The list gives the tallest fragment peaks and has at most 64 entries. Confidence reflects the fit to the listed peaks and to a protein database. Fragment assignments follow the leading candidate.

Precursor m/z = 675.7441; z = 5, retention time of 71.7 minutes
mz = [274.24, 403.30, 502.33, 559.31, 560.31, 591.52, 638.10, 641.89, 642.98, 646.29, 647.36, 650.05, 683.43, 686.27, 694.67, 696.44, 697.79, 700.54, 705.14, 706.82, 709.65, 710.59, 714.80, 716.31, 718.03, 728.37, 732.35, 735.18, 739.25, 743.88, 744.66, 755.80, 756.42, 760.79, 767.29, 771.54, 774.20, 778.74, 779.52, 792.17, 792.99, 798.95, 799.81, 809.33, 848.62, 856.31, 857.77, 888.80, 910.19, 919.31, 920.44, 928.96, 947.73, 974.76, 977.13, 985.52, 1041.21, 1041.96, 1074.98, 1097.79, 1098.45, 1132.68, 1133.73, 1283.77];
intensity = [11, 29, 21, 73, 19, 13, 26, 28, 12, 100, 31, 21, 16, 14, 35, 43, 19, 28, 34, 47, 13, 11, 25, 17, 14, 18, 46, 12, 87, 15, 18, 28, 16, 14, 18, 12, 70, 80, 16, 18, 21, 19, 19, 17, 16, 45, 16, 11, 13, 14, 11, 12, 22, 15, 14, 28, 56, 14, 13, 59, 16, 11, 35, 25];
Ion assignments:
y2 +VR: 274.24
y3 +E: 403.30
y4 +V: 502.33
y5 +G: 559.31
y6 +S: 646.29
y7 +Y: 809.33
y11 2+: 591.52
b13 2+: 718.03
b18 2+: 1041.21
b18 3+: 694.67
b19 2+ +L: 1097.79
b21 3+ +AE: 798.95
b23 2+ +DG: 1283.77
b23 3+: 856.31
b19 3+ or b7-H2O: 732.35
y5 M+1: 560.31
y6 M+1: 647.36
Best hit: FVADGIFKAELNEFLTRELAEDGYSGVEVR (confidence 0.90)
Modified residues: none | Chemical formula: C152H232N38O49 | Mass error: +0.3 ppm | Share of listed intensity explained: 36% | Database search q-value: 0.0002 | Protein: Small ribosomal subunit protein uS3 (RPS3, P23396) | Residues: 11-40

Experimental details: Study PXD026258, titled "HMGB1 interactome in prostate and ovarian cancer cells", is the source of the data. Biological source: Homo sapiens. Experimental condition: material: cancer cells. Peptides were produced with trypsin as the protease. MS instrument: LTQ Orbitrap Velos | fragmentation: CID. The fragment scans are low resolution (about ±0.5 m/z).